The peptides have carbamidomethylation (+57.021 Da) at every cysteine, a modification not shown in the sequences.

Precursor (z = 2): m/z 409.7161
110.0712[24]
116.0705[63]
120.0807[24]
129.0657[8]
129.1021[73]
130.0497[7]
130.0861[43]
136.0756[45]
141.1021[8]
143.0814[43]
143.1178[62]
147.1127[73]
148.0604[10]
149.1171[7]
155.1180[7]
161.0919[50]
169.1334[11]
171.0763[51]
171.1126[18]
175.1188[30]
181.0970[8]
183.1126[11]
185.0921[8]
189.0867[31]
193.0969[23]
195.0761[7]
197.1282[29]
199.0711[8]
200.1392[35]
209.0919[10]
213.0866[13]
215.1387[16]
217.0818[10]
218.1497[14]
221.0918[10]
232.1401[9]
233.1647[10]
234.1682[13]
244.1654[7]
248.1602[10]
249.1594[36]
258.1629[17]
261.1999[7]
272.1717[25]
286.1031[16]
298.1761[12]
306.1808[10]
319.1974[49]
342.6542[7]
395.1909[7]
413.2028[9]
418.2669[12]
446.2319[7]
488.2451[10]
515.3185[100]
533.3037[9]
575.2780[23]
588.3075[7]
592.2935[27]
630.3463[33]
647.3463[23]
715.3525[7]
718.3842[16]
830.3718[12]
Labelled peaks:
147.1127 y1+ +K
218.1497 y2+ +A
319.1974 y3+ +T
418.2669 y4+ +V
515.3185 y5+ +P
258.1629 y5++
630.3463 y6+ +D
189.0867 b2+ +ST
129.1021 y1-H2O+
130.0861 y1-NH3+
200.1392 y2-H2O+
249.1594 y5-H2O++
171.0763 b2-H2O+
286.1031 b3-H2O+
161.0919 a2+
298.1761 PVT internal
413.2028 TDPV internal
Best match: STDPVTAK
ID confidence: firm, 99%
Mods: none; Theoretical neutral mass: 817.4181 Da; Intensity explained: 46%; Bonds covered: 6 of 7; Species: Bos taurus; Observed mass: 817.418 Da; Peptide ends: one end was not made by the enzyme

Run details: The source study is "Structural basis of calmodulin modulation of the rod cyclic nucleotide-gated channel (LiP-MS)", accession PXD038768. Sample origin: Bos taurus. Recorded for this sample: material: rod outer segment membranes. Peptides were generated by digestion with trypsin. Tandem mass spectra were obtained on Orbitrap Exploris 480 by means of HCD fragmentation.